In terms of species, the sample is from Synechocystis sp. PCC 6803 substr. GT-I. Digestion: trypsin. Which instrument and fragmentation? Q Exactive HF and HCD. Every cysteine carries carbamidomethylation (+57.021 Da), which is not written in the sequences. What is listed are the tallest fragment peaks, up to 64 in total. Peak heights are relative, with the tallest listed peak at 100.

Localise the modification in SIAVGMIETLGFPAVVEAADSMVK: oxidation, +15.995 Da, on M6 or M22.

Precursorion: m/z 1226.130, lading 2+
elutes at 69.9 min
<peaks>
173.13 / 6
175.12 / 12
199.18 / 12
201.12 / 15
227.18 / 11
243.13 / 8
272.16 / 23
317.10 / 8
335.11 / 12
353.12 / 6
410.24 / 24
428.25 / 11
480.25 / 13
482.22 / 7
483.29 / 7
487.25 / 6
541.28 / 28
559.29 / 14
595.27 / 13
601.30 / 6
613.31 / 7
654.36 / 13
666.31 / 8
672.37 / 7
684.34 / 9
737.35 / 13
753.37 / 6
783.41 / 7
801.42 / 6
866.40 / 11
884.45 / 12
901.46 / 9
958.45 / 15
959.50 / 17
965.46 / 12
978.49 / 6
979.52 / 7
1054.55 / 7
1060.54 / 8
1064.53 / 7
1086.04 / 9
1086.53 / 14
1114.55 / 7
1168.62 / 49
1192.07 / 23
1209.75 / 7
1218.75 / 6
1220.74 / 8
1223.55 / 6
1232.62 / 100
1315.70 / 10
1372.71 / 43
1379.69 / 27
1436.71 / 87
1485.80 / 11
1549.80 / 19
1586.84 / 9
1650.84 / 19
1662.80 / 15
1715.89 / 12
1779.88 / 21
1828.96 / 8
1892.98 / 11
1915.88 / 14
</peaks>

The ion evidence from y12 at 1232.62, y13 at 1379.69 and y14 at 1436.71 matches a modified M22 and not a modification on M6. With the modification at M22, the peptide reads SIAVGMIETLGFPAVVEAADSM[+15.9949]VK.

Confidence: confident, 99%
Marked peaks: {"a2": 173.13, "b2": 201.12, "int(IE)": 243.13, "b3": 272.16, "b5-H2O": 410.24, "b5": 428.25, "y4": 480.25, "b6-H2O": 541.28, "b6": 559.29, "y5": 595.27, "b7-H2O": 654.36, "y6": 666.31, "b7": 672.37, "y7": 737.35, "b8-H2O": 783.41, "b8": 801.42, "y8": 866.40, "b9-H2O": 884.45, "y9-CH4SO": 901.46, "y9": 965.46, "b11-H2O": 1054.55, "y10": 1064.53, "y12-CH4SO": 1168.62, "y12": 1232.62, "y13-CH4SO": 1315.70, "y14-CH4SO": 1372.71, "y13": 1379.69, "y14": 1436.71, "y15-CH4SO": 1485.80, "y15": 1549.80, "y16-CH4SO": 1586.84, "y16": 1650.84, "y17-CH4SO": 1715.89, "y17": 1779.88, "y18-CH4SO": 1828.96, "y18": 1892.98}